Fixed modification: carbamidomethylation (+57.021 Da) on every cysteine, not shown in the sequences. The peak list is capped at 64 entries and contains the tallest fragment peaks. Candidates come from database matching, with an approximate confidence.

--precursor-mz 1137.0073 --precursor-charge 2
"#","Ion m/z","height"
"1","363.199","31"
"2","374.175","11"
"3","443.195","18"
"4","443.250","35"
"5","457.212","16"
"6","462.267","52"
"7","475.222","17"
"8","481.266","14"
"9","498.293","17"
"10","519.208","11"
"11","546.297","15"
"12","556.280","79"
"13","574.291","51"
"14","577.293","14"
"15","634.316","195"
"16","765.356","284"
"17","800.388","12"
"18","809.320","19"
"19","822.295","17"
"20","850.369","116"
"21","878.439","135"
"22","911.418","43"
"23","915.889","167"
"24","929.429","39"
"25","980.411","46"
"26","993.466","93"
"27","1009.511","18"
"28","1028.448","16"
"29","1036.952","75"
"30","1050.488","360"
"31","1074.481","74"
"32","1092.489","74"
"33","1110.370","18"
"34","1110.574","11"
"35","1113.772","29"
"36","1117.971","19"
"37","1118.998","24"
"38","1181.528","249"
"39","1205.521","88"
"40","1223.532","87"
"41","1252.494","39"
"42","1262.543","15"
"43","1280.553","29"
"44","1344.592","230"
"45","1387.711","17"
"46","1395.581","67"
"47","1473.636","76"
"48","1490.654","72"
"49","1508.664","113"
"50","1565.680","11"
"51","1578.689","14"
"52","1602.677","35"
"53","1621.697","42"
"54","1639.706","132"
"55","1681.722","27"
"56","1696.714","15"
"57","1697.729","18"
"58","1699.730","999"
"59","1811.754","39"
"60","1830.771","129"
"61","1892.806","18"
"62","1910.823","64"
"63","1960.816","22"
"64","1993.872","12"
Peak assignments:
* 363.199 = y3
* 374.175 = int(IEM)
* 443.250 = b4
* 462.267 = y4
* 475.222 = int(TIEM)
* 519.208 = int(PEEY)
* 546.297 = a5
* 556.280 = b5-18
* 574.291 = b5
* 577.293 = y5
* 634.316 = y6
* 765.356 = y7
* 800.388 = b7
* 850.369 = y15^2
* 878.439 = y8
* 911.418 = b8-18
* 915.889 = y16^2
* 929.429 = b8
* 980.411 = y17^2
* 993.466 = y9
* 1028.448 = y18-17^2
* 1036.952 = y18^2
* 1050.488 = y10
* 1074.481 = b9-18
* 1092.489 = b9
* 1181.528 = y11
* 1205.521 = b10-18
* 1223.532 = b10
* 1262.543 = b11-18
* 1280.553 = b11
* 1344.592 = y12
* 1395.581 = b12
* 1473.636 = y13
* 1490.654 = b13-18
* 1508.664 = b13
* 1602.677 = y14
* 1621.697 = b14-18
* 1639.706 = b14
* 1681.722 = y15-18
* 1696.714 = b15
* 1697.729 = b15 13C
* 1699.730 = y15
* 1811.754 = b16
* 1830.771 = y16
* 1892.806 = b17-18
* 1910.823 = b17
* 1993.872 = b18-18
Proposed sequence: VTIEMPEEYMGDIMGDVTSR 0.99
Modifications: none; Calculated monoisotopic mass: 2272.0062 Da; Matched intensity: 93%; Bond coverage: 16 of 19; Measured neutral mass: 2272.000 Da; Stretches of unproven order: V1-T2, T18-R20

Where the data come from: Organism of origin: Staphylococcus aureus. The sample: strain: USA300 JE2; material: cells; medium: tryptic soy agar with 100 mM MgCl2; time: 24 h growth; extract: streptavidin enrichment of probe-labelled proteins. Proteins were digested with trypsin. Setup: LTQ Orbitrap, CID.